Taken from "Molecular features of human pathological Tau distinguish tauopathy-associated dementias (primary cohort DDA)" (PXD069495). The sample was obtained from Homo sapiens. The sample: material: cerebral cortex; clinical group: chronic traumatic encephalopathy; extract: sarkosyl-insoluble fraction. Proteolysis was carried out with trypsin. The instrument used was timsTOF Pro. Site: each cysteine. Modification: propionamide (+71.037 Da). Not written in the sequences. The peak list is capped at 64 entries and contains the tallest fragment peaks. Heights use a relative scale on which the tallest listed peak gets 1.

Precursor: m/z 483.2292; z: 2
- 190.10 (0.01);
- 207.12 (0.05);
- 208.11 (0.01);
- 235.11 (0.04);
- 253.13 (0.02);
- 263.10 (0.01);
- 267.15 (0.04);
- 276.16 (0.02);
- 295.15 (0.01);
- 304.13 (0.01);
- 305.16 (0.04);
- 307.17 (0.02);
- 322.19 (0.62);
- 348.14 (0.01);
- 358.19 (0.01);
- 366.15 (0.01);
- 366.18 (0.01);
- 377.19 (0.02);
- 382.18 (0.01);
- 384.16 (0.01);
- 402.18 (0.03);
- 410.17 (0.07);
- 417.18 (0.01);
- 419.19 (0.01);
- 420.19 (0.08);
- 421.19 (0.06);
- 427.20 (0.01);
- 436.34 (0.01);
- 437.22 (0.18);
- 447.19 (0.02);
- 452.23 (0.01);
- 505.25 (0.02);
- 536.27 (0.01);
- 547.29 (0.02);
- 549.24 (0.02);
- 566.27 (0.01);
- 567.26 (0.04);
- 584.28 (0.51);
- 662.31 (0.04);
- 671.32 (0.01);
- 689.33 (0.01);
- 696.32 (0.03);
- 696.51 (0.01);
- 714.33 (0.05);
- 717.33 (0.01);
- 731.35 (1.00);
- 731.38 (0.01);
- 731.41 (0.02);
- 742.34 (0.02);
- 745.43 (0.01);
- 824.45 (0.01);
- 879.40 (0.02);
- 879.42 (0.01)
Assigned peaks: 322.19 y2 +FR, 437.22 y3 +D, 584.28 y4 +F, 731.35 y5 +F, 366.18 y5(2+), 235.11 b2 +SF, 382.18 b3 +F, 305.16 y2-NH3, 420.19 y3-NH3, 566.27 y4-H2O, 567.26 y4-NH3, 714.33 y5-NH3, 207.12 a2, 263.10 internal FD, 410.17 internal FFD
Top candidate: SFFFDFR
Posterior probability: 95%
Molecular formula: C49H60N10O11 | Theoretical neutral mass: 964.4443 Da | Error: -0.5 ppm | Protein's organism: Homo sapiens | Measured neutral mass: 964.444 Da | Peptide ends: one end was not made by the enzyme | Stretches of unproven order: S1-F2, F6-R7